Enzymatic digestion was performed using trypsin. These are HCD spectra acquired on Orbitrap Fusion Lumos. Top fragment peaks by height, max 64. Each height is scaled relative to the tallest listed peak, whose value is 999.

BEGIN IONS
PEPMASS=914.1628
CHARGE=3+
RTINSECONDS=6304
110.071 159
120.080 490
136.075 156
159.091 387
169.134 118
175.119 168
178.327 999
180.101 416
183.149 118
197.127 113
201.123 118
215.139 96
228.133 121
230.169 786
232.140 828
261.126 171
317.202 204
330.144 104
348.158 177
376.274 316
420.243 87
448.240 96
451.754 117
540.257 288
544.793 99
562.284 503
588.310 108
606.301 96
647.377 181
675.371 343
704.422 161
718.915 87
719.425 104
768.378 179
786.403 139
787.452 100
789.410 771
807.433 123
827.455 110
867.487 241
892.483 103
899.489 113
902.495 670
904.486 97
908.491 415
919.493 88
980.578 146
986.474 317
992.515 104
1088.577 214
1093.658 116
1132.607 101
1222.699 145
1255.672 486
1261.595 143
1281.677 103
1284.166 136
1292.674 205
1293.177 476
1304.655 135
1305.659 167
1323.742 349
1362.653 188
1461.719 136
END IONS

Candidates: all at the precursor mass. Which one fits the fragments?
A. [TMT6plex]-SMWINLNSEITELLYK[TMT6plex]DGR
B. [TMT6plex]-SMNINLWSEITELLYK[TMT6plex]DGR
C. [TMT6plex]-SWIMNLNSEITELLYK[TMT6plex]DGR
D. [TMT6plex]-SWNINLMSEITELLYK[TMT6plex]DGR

Chosen: B ([TMT6plex]-SMNINLWSEITELLYK[TMT6plex]DGR). Ion matches (b and y): 13 for A, 17 for B, 12 for C and 13 for D.

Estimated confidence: 0.99
Peak assignments: y2 232.14, whole tag 230.17, b5 789.41, b6 902.50, b3 562.28, precursor-NH3^3+ 908.49, Imm-W 159.09, y9 1323.74, b4 675.37, y5 867.49, b7 1088.58, b1 317.20, a4 647.38, y1 175.12, b9 M+1 1305.66, y4 704.42, Imm-Y 136.08, y6 980.58, y8 1222.70, b9 1304.66, internal-NI 228.13, y7 1093.66, internal-IT-H2O 197.13, y3-NH3 330.14, internal-IT 215.14, b2 448.24, y10^2+ 718.92, a2 420.24